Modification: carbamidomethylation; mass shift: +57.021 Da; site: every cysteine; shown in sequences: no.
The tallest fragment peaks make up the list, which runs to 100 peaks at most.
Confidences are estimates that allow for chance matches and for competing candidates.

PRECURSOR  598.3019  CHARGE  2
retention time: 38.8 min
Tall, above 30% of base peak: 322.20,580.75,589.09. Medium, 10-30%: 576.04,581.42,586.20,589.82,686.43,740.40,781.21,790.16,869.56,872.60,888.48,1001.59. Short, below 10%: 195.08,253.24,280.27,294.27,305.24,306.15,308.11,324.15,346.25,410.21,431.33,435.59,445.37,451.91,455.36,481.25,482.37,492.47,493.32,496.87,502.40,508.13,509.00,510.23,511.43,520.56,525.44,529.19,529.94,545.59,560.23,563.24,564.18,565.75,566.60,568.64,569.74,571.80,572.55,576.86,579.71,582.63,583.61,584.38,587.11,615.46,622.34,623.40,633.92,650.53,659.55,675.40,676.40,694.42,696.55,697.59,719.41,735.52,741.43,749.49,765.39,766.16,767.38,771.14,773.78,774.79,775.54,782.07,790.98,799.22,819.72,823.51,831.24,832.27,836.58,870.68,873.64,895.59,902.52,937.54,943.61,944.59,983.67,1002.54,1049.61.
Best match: GHEWALAHFK (very high)
PTMs: none
Formula: C57H78N16O13
Monoisotopic mass: 1194.5934 Da
Error: -3.5 ppm
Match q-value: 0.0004
Source protein: Isochorismatase family protein (NWMN_1856, A0A0H3K9A7)
Protein positions: 166-175
Taxon: Staphylococcus aureus
Observed mass: 1194.589 Da
Order not fixed by the main ion series: G1-H2
Labelled peaks: 294.27 y2+, 431.33 y3+, 502.40 y4+, 615.46 y5+, 686.43 y6+, 872.60 y7+, 1001.59 y8+, 195.08 b2+, 324.15 b3+, 581.42 b5+, 694.42 b6+, 765.39 b7+, 902.52 b8+, 1049.61 b9+, 306.15 b3-H2O+, 563.24 b5-H2O+, 676.40 b6-H2O+, 589.09 prec-H2O++, 873.64 y7+ iso1, 1002.54 y8+ iso1

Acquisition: The origin of the sample is Staphylococcus aureus subsp. aureus str. Newman. Sample conditions: strain: Newman; material: cells; medium: chemically defined medium without methionine; treatment: methionine addition after methionine deprivation; dose: 10 mM methionine; time: 240 min after methionine addition; method: Orbitrap Elite, label-free. Peptides were produced with trypsin as the protease. The method of fragmentation was CID. Expect fragment mass errors of up to 0.5 m/z.